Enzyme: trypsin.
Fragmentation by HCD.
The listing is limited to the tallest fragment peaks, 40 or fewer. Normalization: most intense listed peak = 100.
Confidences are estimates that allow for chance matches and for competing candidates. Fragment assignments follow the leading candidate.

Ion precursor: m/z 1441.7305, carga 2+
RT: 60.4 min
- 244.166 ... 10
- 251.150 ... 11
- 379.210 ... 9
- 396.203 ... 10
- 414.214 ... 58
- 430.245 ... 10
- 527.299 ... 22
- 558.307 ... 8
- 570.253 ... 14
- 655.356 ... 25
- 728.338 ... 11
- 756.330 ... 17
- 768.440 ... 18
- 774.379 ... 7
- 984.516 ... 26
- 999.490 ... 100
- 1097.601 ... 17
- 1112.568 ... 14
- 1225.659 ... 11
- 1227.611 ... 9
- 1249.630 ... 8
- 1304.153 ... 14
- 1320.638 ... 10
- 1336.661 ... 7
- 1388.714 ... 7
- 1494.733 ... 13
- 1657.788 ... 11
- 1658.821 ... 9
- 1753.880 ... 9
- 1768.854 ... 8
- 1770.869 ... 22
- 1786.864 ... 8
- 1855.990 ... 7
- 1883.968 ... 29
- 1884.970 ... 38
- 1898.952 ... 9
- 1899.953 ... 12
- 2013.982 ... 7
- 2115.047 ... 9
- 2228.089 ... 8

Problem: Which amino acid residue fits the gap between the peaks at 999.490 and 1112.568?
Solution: The gap equals 113.078 and corresponds to leucine or isoleucine (L/I), which has a residue mass of 113.084.

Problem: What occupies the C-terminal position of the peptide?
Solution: That is lysine (K).

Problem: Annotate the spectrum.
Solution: 244.166: y(2)+, 251.150: int IH, 379.210: int HLQ, 396.203: b(3)-H2O+, 414.214: b(3)+, 430.245: y(3)+, 527.299: b(4)+, 558.307: y(4)+, 570.253: int PQSEQ, 655.356: b(5)+, 756.330: int PQSEQW, 768.440: b(6)+, 774.379: y(6)+, 984.516: b(8)+, 999.490: y(8)+, 1097.601: b(9)+, 1112.568: y(9)+, 1225.659: b(10)+, 1249.630: y(10)+, 1336.661: y(11)+, 1388.714: b(11)+, 1494.733: y(13)+, 1657.788: y(14)+, 1770.869: b(15)+, 1883.968: b(16)+, 1884.970: b(16)+ isotope, 1898.952: y(16)+, 1899.953: y(16)+ isotope, 2013.982: y(17)+, 2228.089: y(19)+

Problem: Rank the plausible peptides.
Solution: YIHLQLTDIQYSASHIPQSEQWPK
Match confidence: secure

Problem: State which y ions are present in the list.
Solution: y2, y3, y4, y6, y8, y9, y10, y11, y13, y14, y16, y17 and y19.